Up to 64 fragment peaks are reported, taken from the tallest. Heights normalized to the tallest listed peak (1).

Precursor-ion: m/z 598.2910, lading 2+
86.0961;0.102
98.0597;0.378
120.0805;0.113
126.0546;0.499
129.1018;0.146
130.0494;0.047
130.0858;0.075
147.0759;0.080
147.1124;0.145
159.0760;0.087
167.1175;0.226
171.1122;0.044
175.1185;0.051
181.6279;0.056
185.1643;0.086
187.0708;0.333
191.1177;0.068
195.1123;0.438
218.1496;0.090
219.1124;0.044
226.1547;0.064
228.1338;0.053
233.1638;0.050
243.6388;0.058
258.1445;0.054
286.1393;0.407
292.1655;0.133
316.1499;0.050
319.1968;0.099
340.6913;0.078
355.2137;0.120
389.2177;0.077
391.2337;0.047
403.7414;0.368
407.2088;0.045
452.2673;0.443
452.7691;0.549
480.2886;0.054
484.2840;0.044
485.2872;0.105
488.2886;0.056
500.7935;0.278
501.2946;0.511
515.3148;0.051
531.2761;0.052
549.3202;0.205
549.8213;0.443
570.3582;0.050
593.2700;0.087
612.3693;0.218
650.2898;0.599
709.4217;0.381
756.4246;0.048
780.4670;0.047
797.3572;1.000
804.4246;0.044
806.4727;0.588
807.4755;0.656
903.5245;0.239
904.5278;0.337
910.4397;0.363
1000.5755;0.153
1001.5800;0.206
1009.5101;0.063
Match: GEVIFGGETMR
How sure: 99%
Formula: C51H82N14O17S; Cleavages seen: 7 of 10; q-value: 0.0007; From protein: Photosystem II CP43 reaction center protein (psbC, P56778); Taxon: Arabidopsis thaliana; Observed mass: 1194.567 Da
Ion assignments:
86.0961 → imm L/I
120.0805 → imm F
159.0760 → a2
175.1185 → y1
187.0708 → b2
258.1445 → a3
286.1393 → b3
407.2088 → y3
593.2700 → y5
650.2898 → y6
797.3572 → y7
910.4397 → y8
1009.5101 → y9

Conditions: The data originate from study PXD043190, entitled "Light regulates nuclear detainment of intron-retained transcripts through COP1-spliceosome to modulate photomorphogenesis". Sample source (organism): Arabidopsis thaliana. Proteins were digested with trypsin. Precursors were fragmented using HCD; instrument: Orbitrap Fusion.